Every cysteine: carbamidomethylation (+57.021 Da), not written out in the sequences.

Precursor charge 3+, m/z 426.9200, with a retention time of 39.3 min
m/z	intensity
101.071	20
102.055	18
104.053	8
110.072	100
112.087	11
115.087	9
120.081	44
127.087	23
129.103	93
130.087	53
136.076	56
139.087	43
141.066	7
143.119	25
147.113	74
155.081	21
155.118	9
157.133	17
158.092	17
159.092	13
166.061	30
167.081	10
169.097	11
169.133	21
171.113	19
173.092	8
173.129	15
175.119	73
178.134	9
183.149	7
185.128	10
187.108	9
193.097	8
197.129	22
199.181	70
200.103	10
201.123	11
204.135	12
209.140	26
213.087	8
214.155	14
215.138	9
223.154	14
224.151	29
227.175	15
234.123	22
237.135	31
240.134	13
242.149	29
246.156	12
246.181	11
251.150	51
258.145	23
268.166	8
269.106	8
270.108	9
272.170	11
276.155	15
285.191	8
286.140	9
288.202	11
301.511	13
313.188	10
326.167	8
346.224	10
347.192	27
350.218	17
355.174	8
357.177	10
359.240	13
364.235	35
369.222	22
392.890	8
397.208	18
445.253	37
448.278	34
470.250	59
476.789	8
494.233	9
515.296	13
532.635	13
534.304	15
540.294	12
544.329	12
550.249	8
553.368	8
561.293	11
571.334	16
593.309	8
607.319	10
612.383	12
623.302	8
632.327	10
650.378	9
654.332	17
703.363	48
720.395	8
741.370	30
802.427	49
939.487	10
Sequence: LLLHVAADVAEK
Est. probability: 0.50
Not ruled out: LLIHVAADVAEK, 0.50
These differ only by I and L, which have the same mass.
Neutral mass: 1277.738 Da
Ions assigned, taking the likeliest candidate: imm E 102.06 | imm H 110.07 | y1-H2O 129.10 | y1-NH3 130.09 | y1 147.11 | a2 199.18 | b2 227.18 | int(VAA) 242.15 | y2-H2O 258.15 | y2 276.16 | int(ADV) 286.14 | y3 347.19 | int(LHV) 350.22 | int(VAAD) 357.18 | int(LLH) 364.24 | y9²⁺ 470.25 | y5 561.29 | y6 632.33 | y7 703.36 | y8 802.43 | y9 939.49

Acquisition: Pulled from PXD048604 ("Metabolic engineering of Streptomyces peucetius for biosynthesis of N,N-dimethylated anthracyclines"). The material is from Streptomyces peucetius subsp. caesius. Digestion of the proteins employed trypsin. Fragment spectra were generated by HCD and measured on Q Exactive HF.